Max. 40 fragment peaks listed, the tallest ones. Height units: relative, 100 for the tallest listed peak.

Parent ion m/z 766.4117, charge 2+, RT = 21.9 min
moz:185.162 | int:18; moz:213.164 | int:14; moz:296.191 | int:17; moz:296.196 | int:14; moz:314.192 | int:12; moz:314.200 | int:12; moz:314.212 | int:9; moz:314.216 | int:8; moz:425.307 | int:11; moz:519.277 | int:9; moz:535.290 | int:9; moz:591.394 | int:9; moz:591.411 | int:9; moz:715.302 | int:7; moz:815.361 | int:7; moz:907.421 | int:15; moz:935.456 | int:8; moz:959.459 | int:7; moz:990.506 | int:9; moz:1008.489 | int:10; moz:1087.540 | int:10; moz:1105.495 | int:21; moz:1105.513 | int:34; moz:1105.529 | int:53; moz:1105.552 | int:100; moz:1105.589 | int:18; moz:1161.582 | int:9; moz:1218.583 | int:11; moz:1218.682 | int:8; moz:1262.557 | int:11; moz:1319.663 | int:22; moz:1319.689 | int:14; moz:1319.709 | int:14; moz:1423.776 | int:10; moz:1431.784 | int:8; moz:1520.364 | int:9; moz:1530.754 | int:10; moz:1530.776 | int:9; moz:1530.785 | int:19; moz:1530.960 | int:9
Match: VITLPTSTAELDGSK (confidence 0.90)
Modifications: none
Molecular formula: C66H114N16O25
Calculated monoisotopic mass: 1530.8141 Da
Bond coverage: 6 of 14
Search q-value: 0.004
Observed mass: 1530.809 Da
Fragment assignments: 519.277 is y5; 907.421 is y9; 1008.489 is y10; 1105.529 is y11; 1319.663 is y13; 213.164 is b2; 314.212 is b3; 1087.540 is y11-18; 296.196 is b3-18; 185.162 is a2

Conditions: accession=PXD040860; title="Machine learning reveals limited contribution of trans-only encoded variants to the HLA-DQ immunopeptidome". Sample origin: Homo sapiens. Recorded for this sample: run type: fraction series; strain: IHW09052; material: HLA-homozygous B lymphoblastoid cells; medium: RPMI with 15% fetal bovine serum and sodium pyruvate; extract: HLA-DQ-bound peptides (SPVL3 antibody affinity eluate); fraction: RP-HPLC fraction 21. Sample preparation did not include digestion with a protease. Tandem mass spectra were obtained on TripleTOF 5600.